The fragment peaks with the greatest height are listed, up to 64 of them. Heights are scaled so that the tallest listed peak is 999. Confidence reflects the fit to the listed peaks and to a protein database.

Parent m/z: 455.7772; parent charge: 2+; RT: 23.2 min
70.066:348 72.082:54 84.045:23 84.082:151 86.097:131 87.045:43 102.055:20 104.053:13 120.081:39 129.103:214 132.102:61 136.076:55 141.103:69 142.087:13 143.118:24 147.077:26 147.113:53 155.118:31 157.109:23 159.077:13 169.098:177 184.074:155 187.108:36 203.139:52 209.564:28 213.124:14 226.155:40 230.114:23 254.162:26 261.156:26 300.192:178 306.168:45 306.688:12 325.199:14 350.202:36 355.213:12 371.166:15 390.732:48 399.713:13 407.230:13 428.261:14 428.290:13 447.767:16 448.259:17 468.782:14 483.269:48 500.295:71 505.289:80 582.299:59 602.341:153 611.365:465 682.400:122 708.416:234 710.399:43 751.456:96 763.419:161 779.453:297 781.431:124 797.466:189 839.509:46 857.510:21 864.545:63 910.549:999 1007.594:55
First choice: APRSAKPAL
Probability correct: 99%
PTMs: none | Mass error: +0.3 ppm | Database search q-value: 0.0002 | Observed mass: 909.540 Da
Fragment matches: 132.102: y1; 203.139: y2; 300.192: y3; 428.290: y4; 839.509: y8; 169.098: b2; 325.199: b3; 483.269: b5; 611.365: b6; 708.416: b7; 779.453: b8; 141.103: a2; 751.456: a8; 910.549: precursor; 70.066: imm(P); 84.082: imm(K-NH3); 86.097: imm(L/I)

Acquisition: organism=Homo sapiens. Sample conditions: material: ovarian tumor tissue; clinical group: high-grade serous ovarian carcinoma; extract: MHC class I immunoprecipitated peptides (W6/32). Keep in mind that nobody digested this sample with a protease before measuring it. Acquired on Q Exactive HF.